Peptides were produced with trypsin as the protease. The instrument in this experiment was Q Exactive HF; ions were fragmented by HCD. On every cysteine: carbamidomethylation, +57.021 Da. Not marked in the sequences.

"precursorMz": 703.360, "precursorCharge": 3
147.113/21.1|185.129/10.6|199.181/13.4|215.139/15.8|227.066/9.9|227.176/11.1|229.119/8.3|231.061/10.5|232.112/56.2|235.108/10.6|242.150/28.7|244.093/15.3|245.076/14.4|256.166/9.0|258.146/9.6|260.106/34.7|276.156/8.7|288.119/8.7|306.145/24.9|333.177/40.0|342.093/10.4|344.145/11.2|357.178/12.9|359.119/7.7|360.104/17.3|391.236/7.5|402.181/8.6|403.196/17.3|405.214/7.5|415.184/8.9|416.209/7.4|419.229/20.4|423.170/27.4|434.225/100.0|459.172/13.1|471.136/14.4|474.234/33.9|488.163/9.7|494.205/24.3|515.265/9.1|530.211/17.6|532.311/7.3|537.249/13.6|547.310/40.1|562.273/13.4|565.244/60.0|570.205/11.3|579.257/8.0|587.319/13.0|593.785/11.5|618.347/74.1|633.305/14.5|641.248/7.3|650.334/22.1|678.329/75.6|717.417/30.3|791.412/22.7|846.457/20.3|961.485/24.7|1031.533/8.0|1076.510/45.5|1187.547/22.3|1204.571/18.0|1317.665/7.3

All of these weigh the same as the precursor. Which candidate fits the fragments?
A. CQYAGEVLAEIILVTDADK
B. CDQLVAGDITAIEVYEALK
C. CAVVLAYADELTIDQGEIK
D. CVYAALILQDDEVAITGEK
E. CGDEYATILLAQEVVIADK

CVYAALILQDDEVAITGEK, choice D. Compare the matched b and y ions: 2 for A, 1 for B, 1 for C, 18 for D and 2 for E.

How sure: 0.99
What each peak is:
147.113  y1
276.156  y2
333.177  y3
434.225  y4
547.310  y5
618.347  y6
717.417  y7
846.457  y8
961.485  y9
1076.510  y10
1204.571  y11
1317.665  y12
260.106  b2
423.170  b3
494.205  b4
565.244  b5
678.329  b6
791.412  b7
258.146  y2-H2O
1187.547  y11-NH3
593.785  y11-H2O++
232.112  a2
537.249  a5
650.334  a6
185.129  int AL
199.181  int LI-CO
215.139  int IT
227.066  int DE-H2O
227.176  int LI
229.119  int EV
231.061  int DD
235.108  int YA
242.150  int LQ
244.093  int QD
245.076  int DE
256.166  int AAL
288.119  int TGE
306.145  int YAA
342.093  int DDE-H2O
344.145  int DEV
357.178  int LQD
359.119  int QDD
360.104  int DDE
405.214  int VYAA
415.184  int DEVA
419.229  int YAAL
459.172  int DDEV
488.163  int QDDE